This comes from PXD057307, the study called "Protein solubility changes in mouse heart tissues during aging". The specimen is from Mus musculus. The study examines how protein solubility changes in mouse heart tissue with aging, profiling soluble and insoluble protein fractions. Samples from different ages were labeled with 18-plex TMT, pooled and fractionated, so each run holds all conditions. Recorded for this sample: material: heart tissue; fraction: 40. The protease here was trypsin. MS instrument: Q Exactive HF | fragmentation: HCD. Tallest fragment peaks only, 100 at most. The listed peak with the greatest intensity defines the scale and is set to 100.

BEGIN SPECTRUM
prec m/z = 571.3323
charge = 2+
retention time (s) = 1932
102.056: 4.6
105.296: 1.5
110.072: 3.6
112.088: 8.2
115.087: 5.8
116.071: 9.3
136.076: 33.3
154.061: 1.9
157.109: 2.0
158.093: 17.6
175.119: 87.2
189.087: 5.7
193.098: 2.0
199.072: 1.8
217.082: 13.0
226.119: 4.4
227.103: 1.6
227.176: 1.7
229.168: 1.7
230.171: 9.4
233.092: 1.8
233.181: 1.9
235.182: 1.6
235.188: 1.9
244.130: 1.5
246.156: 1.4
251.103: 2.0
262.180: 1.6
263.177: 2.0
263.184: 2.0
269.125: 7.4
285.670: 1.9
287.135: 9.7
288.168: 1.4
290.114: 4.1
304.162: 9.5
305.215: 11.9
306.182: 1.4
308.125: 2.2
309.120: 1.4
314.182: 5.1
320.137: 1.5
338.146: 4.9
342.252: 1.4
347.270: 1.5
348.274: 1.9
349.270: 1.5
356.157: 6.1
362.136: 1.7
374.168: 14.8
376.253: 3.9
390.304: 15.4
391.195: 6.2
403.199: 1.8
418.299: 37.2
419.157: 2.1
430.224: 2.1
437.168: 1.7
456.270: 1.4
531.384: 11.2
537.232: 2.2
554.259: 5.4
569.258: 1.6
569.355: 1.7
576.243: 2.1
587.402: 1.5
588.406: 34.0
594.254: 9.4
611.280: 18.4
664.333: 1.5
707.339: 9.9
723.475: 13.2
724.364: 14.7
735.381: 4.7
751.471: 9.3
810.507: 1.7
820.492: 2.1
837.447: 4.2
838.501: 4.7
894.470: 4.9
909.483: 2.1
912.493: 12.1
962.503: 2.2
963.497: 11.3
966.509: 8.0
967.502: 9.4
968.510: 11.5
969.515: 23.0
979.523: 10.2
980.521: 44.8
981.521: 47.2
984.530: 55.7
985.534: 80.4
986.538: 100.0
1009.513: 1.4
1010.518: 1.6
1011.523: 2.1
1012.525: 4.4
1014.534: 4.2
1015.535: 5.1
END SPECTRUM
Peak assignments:
m/z 175.119: y1 +R
m/z 304.162: y2 +E
m/z 391.195: y3 +S
m/z 554.259: y4 +Y
m/z 611.280: y5 +G
m/z 724.364: y6 +I
m/z 418.299: b1 +[+304.2071]-L
m/z 531.384: b2 +I
m/z 588.406: b3 +G
m/z 751.471: b4 +Y
m/z 838.501: b5 +S
m/z 157.109: y1-H2O
m/z 158.093: y1-NH3
m/z 287.135: y2-NH3
m/z 374.168: y3-NH3
m/z 537.232: y4-NH3
m/z 594.254: y5-NH3
m/z 707.339: y6-NH3
m/z 820.492: b5-H2O
m/z 390.304: a1
m/z 723.475: a4
m/z 810.507: a5
m/z 290.114: int GYS-H2O
m/z 308.125: int GYS
m/z 437.168: int GYSE
m/z 102.056: Imm-E
m/z 112.088: Imm-R-NH3
m/z 136.076: Imm-Y
m/z 305.215: tag ion
Proposed sequence: [+304.2071]-LIGYSER
Probability: 0.99
Modified residues: a TMTpro tag on the N-terminus; Calculated mass: 1140.6464 Da; Precursor mass error: +3.2 ppm; Intensity explained: 41%; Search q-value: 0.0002; Precursor neutral mass: 1140.650 Da; Residues whose order the peaks leave open: none